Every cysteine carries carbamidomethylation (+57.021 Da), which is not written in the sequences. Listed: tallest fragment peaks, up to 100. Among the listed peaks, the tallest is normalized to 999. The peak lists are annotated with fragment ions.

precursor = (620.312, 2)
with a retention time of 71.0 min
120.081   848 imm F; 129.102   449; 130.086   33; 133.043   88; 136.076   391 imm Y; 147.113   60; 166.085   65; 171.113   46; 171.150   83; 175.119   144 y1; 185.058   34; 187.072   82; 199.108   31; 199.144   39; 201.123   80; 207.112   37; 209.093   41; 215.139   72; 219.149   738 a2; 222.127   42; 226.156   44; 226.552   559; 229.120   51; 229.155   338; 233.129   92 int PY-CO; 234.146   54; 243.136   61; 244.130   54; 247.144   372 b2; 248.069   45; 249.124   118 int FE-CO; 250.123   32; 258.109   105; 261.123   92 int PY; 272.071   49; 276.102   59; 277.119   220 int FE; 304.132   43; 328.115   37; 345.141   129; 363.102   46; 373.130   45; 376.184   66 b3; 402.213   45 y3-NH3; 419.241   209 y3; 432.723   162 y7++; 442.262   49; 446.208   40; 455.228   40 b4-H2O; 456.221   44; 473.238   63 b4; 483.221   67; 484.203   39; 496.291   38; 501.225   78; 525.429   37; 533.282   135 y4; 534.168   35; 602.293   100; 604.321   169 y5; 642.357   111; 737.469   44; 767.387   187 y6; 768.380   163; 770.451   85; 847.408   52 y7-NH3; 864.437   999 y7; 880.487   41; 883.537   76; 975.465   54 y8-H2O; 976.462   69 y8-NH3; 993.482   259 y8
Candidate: VFEPYANPFR
Est. probability: 99%
Modified residues: none | Calculated monoisotopic mass: 1238.6084 Da | Explained intensity: 58% | Bonds covered: 7 of 9 | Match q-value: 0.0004 | Species: Fervidobacterium changbaicum | Cleavage: one end was not made by the enzyme | Residues whose order the peaks leave open: V1-F2, P8-F9

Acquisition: The sample was taken from Fervidobacterium changbaicum. Sample details: strain: CBS-1; genome: CP026721. The proteins were cleaved with trypsin. Spectra were acquired on Orbitrap Exploris 480.